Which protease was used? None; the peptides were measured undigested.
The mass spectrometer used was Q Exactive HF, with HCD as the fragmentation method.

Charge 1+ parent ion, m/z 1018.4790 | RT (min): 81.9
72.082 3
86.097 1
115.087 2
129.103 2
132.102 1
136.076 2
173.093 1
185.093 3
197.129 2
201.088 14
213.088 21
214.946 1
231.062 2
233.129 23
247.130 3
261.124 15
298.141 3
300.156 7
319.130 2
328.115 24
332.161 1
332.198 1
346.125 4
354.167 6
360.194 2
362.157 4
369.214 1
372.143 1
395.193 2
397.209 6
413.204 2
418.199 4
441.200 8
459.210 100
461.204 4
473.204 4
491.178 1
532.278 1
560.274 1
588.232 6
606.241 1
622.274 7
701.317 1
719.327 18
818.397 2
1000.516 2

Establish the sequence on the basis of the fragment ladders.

Given a precursor m/z of 1018.4790 and a charge of 1+, the neutral mass equals 1017.472 Da.

Beginning at water plus a proton (19.018), read the y ions from the C-terminus:
y1 132.102: +113.084 = L/I
y2 247.130: +115.028 = D
y3 362.157: +115.027 = D
y4 459.210: +97.053 = P
y5 622.274: +163.064 = Y
y6 719.327: +97.053 = P
y7 818.397: +99.070 = V
End of the y ladder to MH+: 200.08 = possibly A + E

Stepping through the b ions from the N-terminus, beginning from a proton (1.007):
b2 201.088: +200.081 = possibly A + E, or C + P
b3 300.156: +99.068 = V
b4 397.209: +97.053 = P
b5 560.274: +163.065 = Y

The steps fix {200.081}VPYPDDL, where a mass stands for residues that they leave open. Any L could be I.

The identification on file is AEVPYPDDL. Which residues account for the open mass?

200.081: AE, 200.080 by calculation
The whole peptide comes to 1017.465 Da, against 1017.472 measured.

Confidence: 99%
Fragment ions: 72.08 [immonium V] | 86.10 [immonium L/I] | 132.10 [y1] | 136.08 [immonium Y] | 173.09 [a2] | 185.09 [internal-PD-CO] | 197.13 [internal-VP] | 201.09 [b2] | 213.09 [internal-PD] | 231.06 [internal-DD] | 233.13 [internal-PY-CO] | 247.13 [y2] | 261.12 [internal-PY] | 300.16 [b3] | 328.12 [internal-PDD] | 360.19 [internal-VPY] | 362.16 [y3] | 369.21 [a4] | 397.21 [b4] | 441.20 [y4-H2O] | 459.21 [y4] | 473.20 [internal-PYPD] | 491.18 [internal-YPDD] | 532.28 [a5] | 560.27 [b5] | 588.23 [internal-PYPDD] | 622.27 [y5] | 701.32 [y6-H2O] | 719.33 [y6] | 818.40 [y7]